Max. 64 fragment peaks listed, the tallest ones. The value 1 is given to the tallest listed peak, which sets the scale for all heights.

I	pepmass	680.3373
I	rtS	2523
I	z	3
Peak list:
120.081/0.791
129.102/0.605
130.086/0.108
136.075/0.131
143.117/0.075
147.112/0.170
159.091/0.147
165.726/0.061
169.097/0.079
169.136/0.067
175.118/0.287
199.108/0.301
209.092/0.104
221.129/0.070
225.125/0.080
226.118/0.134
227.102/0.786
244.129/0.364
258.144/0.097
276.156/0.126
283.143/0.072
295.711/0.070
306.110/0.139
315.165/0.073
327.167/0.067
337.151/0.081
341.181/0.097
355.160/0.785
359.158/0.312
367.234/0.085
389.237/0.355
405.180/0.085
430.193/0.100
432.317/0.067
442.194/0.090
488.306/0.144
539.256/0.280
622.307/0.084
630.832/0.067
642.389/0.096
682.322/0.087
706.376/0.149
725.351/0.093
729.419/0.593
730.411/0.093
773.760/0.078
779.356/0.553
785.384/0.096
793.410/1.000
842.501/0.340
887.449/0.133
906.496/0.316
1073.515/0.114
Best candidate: DKDTTFAPEQISAM[+15.9949]VLEK, 99%
Chemical formula: C88H143N21O32S
Precursor error: -1.4 ppm
Backbone bonds with an ion: 10 of 17
Source protein: Endoplasmic reticulum chaperone BIP (PF3D7_0917900, Q8I2X4)
Location: 133-150
Neutral mass: 2037.990 Da
Peak identities: 120.081 is immonium F; 129.102 is y1-H2O; 130.086 is y1-NH3; 147.112 is y1; 169.097 is int. AP; 226.118 is b2-H2O; 227.102 is b2-NH3; 244.129 is b2; 258.144 is y2-H2O; 276.156 is y2; 306.110 is int. SAM[+15.9949]; 337.151 is int. PEQ-H2O; 355.160 is int. PEQ; 359.158 is b3; 389.237 is y3; 405.180 is int. SAM[+15.9949]V; 430.193 is b8-NH3 2+; 442.194 is b4-H2O; 488.306 is y4; 622.307 is y11-NH3 2+; 630.832 is y11 2+; 706.376 is y6; 779.356 is b7; 793.410 is y7; 842.501 is y8-CH4SO; 906.496 is y8

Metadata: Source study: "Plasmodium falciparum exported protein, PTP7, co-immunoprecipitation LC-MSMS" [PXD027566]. Derived from Plasmodium falciparum 3D7. Trophozoite-infected RBCs lysed in 1% Triton X-100; GFP-Trap pull-down; on-bead elution with formic acid/trifluoroethanol, TCEP reduction, trypsin digestion; ESI LC-MS/MS on Q Exactive HF. Recorded for this sample: material: infected red blood cells, mid-trophozoite stage; genotype: PTP7-GFP endogenous tag; treatment: GFP-Trap pull-down of PTP7-GFP; time: mid-trophozoite stage; medium: RPMI 1640 with human serum and AlbuMAX II, human red blood cells; extract: co-immunoprecipitation eluate (GFP-Trap). The proteins were cleaved with trypsin. Data were collected on Q Exactive HF.